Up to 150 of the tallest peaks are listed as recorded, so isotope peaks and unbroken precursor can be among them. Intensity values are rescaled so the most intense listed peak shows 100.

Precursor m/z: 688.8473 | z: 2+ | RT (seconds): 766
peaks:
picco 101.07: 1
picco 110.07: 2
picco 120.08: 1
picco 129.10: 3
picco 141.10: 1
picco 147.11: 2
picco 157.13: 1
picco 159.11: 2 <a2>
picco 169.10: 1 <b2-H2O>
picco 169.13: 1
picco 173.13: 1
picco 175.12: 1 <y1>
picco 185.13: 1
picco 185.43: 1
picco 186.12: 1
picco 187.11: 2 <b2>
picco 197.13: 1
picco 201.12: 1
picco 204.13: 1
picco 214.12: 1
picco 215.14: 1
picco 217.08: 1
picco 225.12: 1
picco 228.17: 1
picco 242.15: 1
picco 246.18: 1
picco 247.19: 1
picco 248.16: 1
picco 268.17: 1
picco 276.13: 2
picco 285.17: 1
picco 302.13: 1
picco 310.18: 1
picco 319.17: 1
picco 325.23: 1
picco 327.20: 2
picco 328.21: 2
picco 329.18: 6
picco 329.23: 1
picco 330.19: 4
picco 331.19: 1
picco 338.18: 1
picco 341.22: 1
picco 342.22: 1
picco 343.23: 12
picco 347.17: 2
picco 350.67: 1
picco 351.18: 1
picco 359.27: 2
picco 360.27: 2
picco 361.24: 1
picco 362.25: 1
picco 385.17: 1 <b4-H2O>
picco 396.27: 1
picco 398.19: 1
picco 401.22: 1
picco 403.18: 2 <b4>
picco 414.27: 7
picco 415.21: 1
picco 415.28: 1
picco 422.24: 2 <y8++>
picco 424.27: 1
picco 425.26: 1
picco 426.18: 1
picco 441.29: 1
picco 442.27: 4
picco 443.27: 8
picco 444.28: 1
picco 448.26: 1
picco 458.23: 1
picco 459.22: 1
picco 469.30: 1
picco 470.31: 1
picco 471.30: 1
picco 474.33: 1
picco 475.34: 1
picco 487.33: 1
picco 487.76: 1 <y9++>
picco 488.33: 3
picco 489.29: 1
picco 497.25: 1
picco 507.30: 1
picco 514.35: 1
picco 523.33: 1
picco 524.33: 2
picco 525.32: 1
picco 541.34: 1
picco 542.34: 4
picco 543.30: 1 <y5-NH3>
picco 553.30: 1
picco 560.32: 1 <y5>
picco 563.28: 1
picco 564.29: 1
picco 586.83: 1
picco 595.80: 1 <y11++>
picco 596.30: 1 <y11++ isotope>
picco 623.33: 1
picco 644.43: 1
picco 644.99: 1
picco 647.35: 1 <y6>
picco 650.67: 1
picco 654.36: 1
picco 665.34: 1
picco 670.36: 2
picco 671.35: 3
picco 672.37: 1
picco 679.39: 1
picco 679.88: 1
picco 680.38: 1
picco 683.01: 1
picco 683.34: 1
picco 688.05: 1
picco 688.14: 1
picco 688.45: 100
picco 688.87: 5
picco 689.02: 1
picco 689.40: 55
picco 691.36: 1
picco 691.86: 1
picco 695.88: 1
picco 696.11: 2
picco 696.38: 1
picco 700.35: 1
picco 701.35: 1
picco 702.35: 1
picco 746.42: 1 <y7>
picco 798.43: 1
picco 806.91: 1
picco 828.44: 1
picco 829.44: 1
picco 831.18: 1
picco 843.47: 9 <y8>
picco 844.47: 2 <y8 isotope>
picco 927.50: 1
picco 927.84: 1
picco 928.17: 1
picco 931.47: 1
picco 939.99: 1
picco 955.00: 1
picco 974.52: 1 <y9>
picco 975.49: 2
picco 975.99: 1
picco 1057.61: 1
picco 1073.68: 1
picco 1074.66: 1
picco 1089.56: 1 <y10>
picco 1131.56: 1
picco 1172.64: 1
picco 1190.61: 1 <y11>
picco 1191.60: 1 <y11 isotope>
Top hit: SVTDMPVSGEAKR (confidence 0.99)
Chemical formula: C56H97N17O21S | Calculated mass: 1375.6766 Da | Precursor error: +2.5 ppm | Matched intensity: 9% | Bonds covered: 8 of 12 | Protein: Endonuclease/exonuclease/phosphatase (Amuc_1518, B2ULF2) | Position in protein: 164-176 | Order taken from the database: S1-V2, G9-K12

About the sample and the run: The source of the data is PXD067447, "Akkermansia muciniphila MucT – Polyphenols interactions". Source species: Akkermansia muciniphila ATCC BAA-835. Recorded for this sample: strain: MucT (ATCC BAA-835); material: cells; medium: basal medium; treatment: vehicle control; time: 21 h. Digestion protease: trypsin. Instrument: Orbitrap Exploris 480, HCD.